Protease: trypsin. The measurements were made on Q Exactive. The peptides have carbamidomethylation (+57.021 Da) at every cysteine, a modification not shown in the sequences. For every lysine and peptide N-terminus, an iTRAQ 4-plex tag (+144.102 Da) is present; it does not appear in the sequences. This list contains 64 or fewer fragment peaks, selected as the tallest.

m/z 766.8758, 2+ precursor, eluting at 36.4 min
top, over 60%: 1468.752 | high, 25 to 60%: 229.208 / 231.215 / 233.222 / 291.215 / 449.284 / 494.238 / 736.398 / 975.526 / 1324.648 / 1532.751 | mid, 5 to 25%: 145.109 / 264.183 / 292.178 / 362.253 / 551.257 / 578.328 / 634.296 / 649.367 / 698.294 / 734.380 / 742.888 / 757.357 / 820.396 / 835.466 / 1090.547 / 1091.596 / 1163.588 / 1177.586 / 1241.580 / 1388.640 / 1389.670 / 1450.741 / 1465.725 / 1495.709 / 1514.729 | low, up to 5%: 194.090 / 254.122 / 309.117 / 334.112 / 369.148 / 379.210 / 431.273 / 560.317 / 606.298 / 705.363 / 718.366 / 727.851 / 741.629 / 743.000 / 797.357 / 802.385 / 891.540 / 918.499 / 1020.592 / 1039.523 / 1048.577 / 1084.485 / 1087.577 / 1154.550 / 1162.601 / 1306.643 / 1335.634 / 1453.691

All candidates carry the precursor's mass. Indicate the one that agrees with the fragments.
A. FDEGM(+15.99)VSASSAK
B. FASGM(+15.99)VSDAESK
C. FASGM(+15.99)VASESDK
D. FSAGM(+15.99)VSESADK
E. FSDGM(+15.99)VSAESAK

Choose E, FSDGM(+15.99)VSAESAK. Compare the matched b and y ions: 6 for A, 4 for B, 3 for C, 5 for D and 17 for E.

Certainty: 99%
Labelled peaks: whole tag 145.109; a1+ 264.183; y1+ 291.215; b1+ 292.178; y2+ 362.253; b2+ 379.210; y3-H2O+ 431.273; y3+ 449.284; b3+ 494.238; b4+ 551.257; y4-H2O+ 560.317; y4+ 578.328; b5-CH4SO+ 634.296; y5+ 649.367; b5+ 698.294; y6+ 736.398; b6+ 797.357; b7-CH4SO+ 820.396; y7+ 835.466; y8-CH4SO+ 918.499; y9-CH4SO+ 975.526; y9+ 1039.523; b9+ 1084.485; y10-CH4SO+ 1090.547; y10+ 1154.550; y11-CH4SO+ 1177.586; y11+ 1241.580; p+ 1532.751